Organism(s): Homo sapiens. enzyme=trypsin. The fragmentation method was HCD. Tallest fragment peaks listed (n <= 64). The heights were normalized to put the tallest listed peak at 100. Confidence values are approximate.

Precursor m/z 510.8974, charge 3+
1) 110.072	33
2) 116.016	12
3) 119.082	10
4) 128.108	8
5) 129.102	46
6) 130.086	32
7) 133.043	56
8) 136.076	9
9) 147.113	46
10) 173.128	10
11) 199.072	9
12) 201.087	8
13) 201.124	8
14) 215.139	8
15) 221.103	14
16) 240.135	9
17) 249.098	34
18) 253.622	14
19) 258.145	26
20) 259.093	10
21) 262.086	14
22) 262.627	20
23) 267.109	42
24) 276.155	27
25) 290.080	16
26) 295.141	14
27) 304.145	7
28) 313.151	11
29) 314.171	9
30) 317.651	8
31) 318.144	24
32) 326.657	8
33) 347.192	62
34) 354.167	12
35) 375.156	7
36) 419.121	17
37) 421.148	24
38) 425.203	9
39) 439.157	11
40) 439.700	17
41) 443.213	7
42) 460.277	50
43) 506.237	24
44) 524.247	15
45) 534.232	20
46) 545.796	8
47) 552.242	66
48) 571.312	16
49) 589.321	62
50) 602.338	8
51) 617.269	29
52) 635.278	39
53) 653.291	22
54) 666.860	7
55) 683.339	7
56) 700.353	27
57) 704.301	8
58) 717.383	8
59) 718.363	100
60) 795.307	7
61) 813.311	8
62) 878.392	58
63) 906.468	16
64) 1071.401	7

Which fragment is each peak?
y6: 718.363
b5: 552.242
y3: 347.192
y5: 589.321
y7: 878.392
immonium C(cam): 133.043
y4: 460.277
y1: 147.113
y1-H2O: 129.102
b2: 267.109
b6-H2O: 635.278
b2-H2O: 249.098
immonium H: 110.072
y1-NH3: 130.086
y2: 276.155
y6-H2O: 700.353
y2-H2O: 258.145
b4-H2O: 421.148
b6-H2O(2+): 318.144
b6: 653.291
b5-H2O: 534.232
internal C(cam)EE: 419.121
y7(2+): 439.700
y5-H2O: 571.312
internal C(cam)E: 290.080
a5: 524.247
internal TC(cam): 262.086
b4: 439.157
internal EE: 259.093
internal ELA: 314.171
internal AE: 201.087
internal LT: 215.139
b9: 1071.401
b7-H2O: 795.307
internal EELA: 443.213

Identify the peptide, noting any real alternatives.
EHN(deam)GLTC(cam)EELAEK
Estimated probability: 0.99

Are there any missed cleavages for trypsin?
Count: 0.

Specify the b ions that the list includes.
b2, b4, b5, b6 and b9.

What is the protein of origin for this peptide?
E3 ubiquitin-protein ligase RNF216 (RNF216, Q9NWF9), residues 642 to 654.